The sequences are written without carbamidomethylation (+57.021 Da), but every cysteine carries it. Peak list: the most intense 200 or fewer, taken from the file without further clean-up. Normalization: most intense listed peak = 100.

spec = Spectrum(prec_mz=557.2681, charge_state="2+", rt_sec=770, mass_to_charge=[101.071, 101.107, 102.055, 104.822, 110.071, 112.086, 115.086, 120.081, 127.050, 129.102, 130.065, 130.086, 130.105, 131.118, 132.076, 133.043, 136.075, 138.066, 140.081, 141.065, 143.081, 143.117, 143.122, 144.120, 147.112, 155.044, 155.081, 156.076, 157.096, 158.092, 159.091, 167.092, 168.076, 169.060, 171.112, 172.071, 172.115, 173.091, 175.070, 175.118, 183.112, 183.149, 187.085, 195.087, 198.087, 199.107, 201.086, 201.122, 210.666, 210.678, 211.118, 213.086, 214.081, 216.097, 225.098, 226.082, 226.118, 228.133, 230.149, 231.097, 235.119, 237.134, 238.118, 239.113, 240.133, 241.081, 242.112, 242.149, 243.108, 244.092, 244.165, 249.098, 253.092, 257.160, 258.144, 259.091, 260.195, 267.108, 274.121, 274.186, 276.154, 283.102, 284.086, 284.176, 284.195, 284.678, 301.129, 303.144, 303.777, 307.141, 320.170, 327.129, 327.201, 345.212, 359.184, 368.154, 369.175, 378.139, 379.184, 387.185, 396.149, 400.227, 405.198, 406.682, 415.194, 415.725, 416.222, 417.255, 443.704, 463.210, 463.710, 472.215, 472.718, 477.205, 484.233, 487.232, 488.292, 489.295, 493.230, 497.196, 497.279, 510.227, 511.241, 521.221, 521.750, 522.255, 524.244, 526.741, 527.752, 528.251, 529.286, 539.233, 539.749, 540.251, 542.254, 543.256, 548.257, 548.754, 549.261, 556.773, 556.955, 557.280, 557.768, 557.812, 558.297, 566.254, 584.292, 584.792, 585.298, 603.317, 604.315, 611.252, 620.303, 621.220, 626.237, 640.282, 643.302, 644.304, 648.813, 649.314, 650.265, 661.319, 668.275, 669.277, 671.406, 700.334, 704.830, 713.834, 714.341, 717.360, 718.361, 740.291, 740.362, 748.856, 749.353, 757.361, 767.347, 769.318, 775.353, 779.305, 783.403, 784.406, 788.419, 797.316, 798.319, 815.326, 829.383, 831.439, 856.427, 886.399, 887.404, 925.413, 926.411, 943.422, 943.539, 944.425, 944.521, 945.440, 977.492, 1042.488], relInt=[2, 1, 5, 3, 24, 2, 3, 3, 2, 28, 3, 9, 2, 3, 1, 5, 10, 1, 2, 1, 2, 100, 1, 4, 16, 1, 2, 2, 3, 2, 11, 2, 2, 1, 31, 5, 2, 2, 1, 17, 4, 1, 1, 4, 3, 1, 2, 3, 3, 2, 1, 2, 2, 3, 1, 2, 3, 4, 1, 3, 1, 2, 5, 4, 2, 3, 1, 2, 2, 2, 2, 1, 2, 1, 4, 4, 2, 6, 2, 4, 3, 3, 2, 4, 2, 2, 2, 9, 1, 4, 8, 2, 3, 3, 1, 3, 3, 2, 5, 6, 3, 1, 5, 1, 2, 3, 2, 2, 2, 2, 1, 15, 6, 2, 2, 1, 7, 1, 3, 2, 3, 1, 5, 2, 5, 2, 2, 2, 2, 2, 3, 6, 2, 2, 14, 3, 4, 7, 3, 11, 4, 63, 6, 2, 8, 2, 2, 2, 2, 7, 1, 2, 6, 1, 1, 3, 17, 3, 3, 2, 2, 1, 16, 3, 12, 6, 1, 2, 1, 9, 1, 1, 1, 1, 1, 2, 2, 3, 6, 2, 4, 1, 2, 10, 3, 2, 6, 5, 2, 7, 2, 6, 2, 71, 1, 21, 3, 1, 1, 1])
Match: AVGGWTHEEK
Posterior probability: 99%
Modifications: none
Chemical formula: C49H72N14O16
Theoretical neutral mass: 1112.5251 Da
Precursor mass error: -3.1 ppm
Share of listed intensity explained: 50%
Bonds covered: 9 of 9
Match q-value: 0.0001
Observed mass: 1112.522 Da
Fragment assignments: 101.11: K immonium, 102.06: E immonium, 110.07: H immonium, 129.10: y1-H2O, 130.09: y1-NH3, 130.11: y1-H2O isotope, 143.12: a2, 144.12: a2 isotope, 147.11: y1, 157.10: int. VG, 159.09: W immonium, 171.11: b2, 172.12: b2 isotope, 211.12: int. TH-CO, 228.13: b3, 231.10: int. EE-CO, 239.11: int. TH, 241.08: int. EE-H2O, 249.10: int. HE-H2O, 258.14: y2-H2O, 259.09: int. EE, 267.11: int. HE, 276.15: y2, 301.13: int. GGW, 368.15: int. THE, 378.14: int. HEE-H2O, 387.19: y3-H2O, 396.15: int. HEE, 405.20: y3, 406.68: y6-NH3++, 415.19: y6++, 443.70: y7++, 463.21: y8-H2O++, 463.71: y8-H2O++ isotope, 472.22: y8++, 472.72: y8++ isotope, 497.20: int. THEE, 521.75: y9++, 522.26: y9++ isotope, 524.24: y4-H2O, 542.25: y4, 543.26: y4 isotope, 548.26: prec-H2O++, 548.75: prec-NH3++, 643.30: y5, 644.30: y5 isotope, 829.38: y6, 886.40: y7, 887.40: y7 isotope, 925.41: y8-H2O, 926.41: y8-H2O isotope, 943.42: y8, 944.43: y8 isotope, 1042.49: y9

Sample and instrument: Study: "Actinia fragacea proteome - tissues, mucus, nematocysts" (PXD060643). The sample derives from Actinia fragacea. Sample conditions: extract: SDT buffer protein extract, trypsin digest. Digestion was done with trypsin. For these measurements the instrument was Q Exactive HF and fragmentation was done by HCD.